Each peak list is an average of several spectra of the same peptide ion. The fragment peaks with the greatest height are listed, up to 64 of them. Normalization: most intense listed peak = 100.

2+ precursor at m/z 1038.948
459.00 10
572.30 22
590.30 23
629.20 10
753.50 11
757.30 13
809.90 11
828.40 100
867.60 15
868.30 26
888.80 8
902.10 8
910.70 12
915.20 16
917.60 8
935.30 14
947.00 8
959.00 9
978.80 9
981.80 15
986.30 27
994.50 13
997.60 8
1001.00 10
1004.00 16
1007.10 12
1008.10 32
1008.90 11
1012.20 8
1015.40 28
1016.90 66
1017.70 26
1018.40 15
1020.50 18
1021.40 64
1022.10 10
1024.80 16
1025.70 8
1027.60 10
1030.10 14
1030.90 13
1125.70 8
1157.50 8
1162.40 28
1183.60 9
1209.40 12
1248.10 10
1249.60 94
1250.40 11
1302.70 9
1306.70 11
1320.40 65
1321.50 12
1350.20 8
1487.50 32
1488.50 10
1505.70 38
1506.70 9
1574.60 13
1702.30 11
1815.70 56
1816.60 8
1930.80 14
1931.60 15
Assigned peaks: y5 (590.30), y7 (868.30), y8 (1015.40), y9 (1162.40), y10 (1249.60), y11 (1320.40), y13 (1505.70), y14^2+ (809.90), y15^2+ (867.60), b4 (459.00), b6 (629.20), b7 (757.30), b8 (828.40), b9 (915.20), b11 (1209.40), b13 (1487.50), b14 (1574.60), b16 (1815.70), b17 (1930.80), y8-H2O (997.60), y16-H2O^2+ (902.10), b5 or y5-H2O (572.30), y6 or y13^2+ (753.50), p-H2O^2+ (1030.10), y10 iso1 (1250.40), y11 iso1 (1321.50), b13 iso1 (1488.50), y13 iso1 (1506.70), b16 iso1 (1816.60)
Leading candidate: C(pyrocam)LSDLGQASFM(ox)DYSQIDK
Confidence: 99%
Calculated mass: 2075.8816 Da
Explained intensity: 57%
Bonds covered: 13 of 17
Protein: Elongation factor Tu, mitochondrial (tuf1, Q9Y700)
Position in protein: 76-93
Species: Schizosaccharomyces pombe
Order not fixed by the main ion series: C1-S3, D12-Y13, Q15-I16

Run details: The origin of the sample is Schizosaccharomyces pombe. Method used for fragmentation: CID. The fragment scans are low resolution (about ±0.5 m/z).